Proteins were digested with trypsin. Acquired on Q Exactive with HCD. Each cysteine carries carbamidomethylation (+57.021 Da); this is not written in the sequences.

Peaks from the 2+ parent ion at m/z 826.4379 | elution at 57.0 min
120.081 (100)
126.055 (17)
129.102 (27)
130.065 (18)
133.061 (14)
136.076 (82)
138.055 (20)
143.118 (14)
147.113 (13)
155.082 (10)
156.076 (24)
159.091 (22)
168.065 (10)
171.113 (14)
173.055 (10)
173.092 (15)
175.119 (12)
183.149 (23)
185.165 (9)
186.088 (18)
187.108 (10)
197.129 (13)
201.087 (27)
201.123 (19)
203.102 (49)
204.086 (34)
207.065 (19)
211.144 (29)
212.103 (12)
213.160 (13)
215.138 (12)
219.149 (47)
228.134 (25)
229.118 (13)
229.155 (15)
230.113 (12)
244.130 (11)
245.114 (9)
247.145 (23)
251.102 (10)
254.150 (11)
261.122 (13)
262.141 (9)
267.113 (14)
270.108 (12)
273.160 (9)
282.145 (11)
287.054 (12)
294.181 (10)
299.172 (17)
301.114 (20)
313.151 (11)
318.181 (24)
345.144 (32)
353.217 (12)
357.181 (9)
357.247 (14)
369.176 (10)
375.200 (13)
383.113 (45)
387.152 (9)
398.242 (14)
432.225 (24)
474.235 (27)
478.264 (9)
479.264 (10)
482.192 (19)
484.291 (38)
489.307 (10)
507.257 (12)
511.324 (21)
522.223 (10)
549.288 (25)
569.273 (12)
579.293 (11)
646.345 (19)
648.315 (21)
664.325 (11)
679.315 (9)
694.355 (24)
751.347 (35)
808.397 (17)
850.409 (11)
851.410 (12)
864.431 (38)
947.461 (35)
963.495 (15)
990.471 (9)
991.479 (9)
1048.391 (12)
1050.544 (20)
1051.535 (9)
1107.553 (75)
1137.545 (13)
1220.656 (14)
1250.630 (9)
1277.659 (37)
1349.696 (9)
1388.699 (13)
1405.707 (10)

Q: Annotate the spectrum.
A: [(120.08, "immonium F"), (129.10, "y1-H2O"), (147.11, "y1"), (219.15, "a2"), (228.13, "internal-GLG"), (244.13, "y2-H2O"), (245.11, "y2-NH3"), (247.15, "b2"), (262.14, "y2"), (299.17, "internal-QGL"), (375.20, "b3"), (398.24, "internal-VQGL"), (432.23, "b4"), (549.29, "y5"), (664.33, "y6"), (694.36, "y14-H2O^2+"), (751.35, "y7"), (864.43, "y8"), (963.50, "y9"), (1050.54, "y10"), (1107.55, "y11"), (1220.66, "y12"), (1277.66, "b13"), (1388.70, "y14-NH3"), (1405.71, "y14")]

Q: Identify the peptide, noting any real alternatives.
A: FVQGLGSVLSDSSLDK, 0.90

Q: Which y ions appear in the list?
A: y1, y2, y5, y6, y7, y8, y9, y10, y11, y12 and y14.

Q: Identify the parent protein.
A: Puromycin-sensitive aminopeptidase (MPA1, Q8H0S9, Arabidopsis thaliana), residues 607 to 622; it is shared, with other genes numbering 4.

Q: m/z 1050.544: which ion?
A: Ion: y10. m/z: 1050.544. Corresponds to the last 10 residues (SVLSDSSLDK), charge 1+.

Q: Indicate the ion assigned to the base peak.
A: m/z 120.081 corresponds to immonium F, i.e. the immonium ion of phenylalanine.